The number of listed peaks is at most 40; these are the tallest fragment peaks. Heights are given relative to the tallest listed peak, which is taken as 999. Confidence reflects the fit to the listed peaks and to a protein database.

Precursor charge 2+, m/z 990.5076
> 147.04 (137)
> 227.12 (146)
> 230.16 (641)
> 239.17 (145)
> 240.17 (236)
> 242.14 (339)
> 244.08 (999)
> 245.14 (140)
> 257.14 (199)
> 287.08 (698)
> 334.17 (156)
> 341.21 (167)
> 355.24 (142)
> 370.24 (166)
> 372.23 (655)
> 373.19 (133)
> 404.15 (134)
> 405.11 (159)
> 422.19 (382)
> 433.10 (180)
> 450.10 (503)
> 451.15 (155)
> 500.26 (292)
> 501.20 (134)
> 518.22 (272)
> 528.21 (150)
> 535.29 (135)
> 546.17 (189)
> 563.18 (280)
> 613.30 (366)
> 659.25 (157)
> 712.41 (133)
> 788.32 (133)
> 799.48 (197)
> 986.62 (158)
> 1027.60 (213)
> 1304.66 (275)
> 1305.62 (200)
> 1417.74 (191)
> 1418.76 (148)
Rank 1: NDGYLLNYDLSVLQKPQ
Reliability: 99%
Chemical formula: C89H138N22O29
Theoretical neutral mass: 1979.0000 Da
Matched intensity: 75%
Bond coverage: 13 of 16
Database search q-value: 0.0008
Protein: Olfactomedin-4 (OLFM4, Q6UX06)
Position in protein: 494-510
Termini: one end was not made by the enzyme
Residues whose order the peaks leave open: N1-D2, N7-Y8, D9-L10
Annotation: [(244.08, "y(2)"), (287.08, "b(3)"), (372.23, "y(3)"), (230.16, "b(2)"), (450.10, "b(4)"), (422.19, "a(4)"), (613.30, "y(5)"), (500.26, "y(4)"), (563.18, "b(5)"), (1304.66, "y(11)"), (1027.60, "y(9)"), (1305.62, "y(11) iso1"), (799.48, "y(7)"), (1417.74, "y(12)"), (546.17, "b(5)-NH3"), (433.10, "b(4)-NH3"), (659.25, "b(6)-NH3"), (451.15, "b(4) iso1"), (1418.76, "y(12) iso1"), (227.12, "y(2)-NH3"), (355.24, "y(3)-NH3"), (147.04, "y(1)"), (535.29, "a(5)"), (501.20, "y(4) iso1"), (712.41, "y(6)"), (373.19, "y(3) iso1")]

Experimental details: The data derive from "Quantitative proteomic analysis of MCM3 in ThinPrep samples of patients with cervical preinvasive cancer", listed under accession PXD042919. The material is from Homo sapiens. Pilot clinical proteomics study testing whether proteins measured in residual ThinPrep cervical cytology samples (notably MCM3 and EVPL) can discriminate women with no lesion (NILM), ASC-US and low-grade lesion or worse (≥LSIL). These runs are the label-free DDA shotgun analyses of individual patient ThinPrep samples, measured in monthly batches on two Orbitrap instruments; targeted PRM was used for quantification. Experimental condition: material: cervical cytology cells (ThinPrep liquid-based sample); method: Orbitrap Fusion Lumos, DDA. The digest was prepared with trypsin. Fragment tolerance: 0.5 m/z.